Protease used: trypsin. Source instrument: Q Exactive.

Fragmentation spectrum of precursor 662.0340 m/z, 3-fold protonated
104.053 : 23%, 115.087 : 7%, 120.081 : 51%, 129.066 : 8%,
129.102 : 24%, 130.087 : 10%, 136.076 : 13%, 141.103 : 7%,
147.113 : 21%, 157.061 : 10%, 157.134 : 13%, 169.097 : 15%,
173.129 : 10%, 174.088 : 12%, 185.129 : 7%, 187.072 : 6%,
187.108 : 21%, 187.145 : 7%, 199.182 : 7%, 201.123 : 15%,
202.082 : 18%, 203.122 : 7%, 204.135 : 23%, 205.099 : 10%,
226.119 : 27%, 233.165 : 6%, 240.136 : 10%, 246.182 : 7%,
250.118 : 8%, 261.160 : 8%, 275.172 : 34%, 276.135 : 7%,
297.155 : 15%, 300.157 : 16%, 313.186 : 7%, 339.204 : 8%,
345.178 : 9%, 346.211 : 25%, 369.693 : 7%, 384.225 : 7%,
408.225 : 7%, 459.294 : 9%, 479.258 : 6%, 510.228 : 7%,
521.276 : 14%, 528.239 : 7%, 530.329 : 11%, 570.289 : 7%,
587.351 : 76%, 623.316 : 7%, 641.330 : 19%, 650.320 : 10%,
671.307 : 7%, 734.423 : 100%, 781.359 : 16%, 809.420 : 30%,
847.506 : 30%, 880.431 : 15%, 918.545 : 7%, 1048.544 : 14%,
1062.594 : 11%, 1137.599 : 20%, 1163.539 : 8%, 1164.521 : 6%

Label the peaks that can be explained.
147.113 y1 | 204.135 y2 | 275.172 y3 | 346.211 y4 | 459.294 y5 | 530.329 y6 | 587.351 y7 | 734.423 y8 | 847.506 y9 | 918.545 y10 | 1062.594 y12 | 201.123 b2 | 345.178 b4 | 570.289 b6 | 641.330 b7 | 809.420 b9 | 1137.599 b13 | 129.102 y1-H2O | 130.087 y1-NH3 | 187.108 y2-NH3 | 240.136 b3-H2O | 623.316 b7-H2O | 1048.544 b12-H2O | 173.129 a2 | 129.066 int GA | 141.103 int AP-CO | 157.134 int AL-CO | 169.097 int AP | 185.129 int AL | 205.099 int FG | 226.119 int PQ | 233.165 int IF-CO | 261.160 int IF | 276.135 int FGA | 297.155 int PQA | 313.186 int GALA | 339.204 int PALG | 120.081 immonium F

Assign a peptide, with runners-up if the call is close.
ISGSPQAPALGSAIFGALAAGK - 99%

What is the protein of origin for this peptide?
Ribulokinase (araB, P94524), residues 467 to 488.

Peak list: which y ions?
y1, y2, y3, y4, y5, y6, y7, y8, y9, y10 and y12.

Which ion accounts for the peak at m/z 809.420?
The peak at m/z 809.420 belongs to b9, i.e. the first 9 residues (ISGSPQAPA), charge 1+.

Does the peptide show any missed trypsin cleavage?
There are none.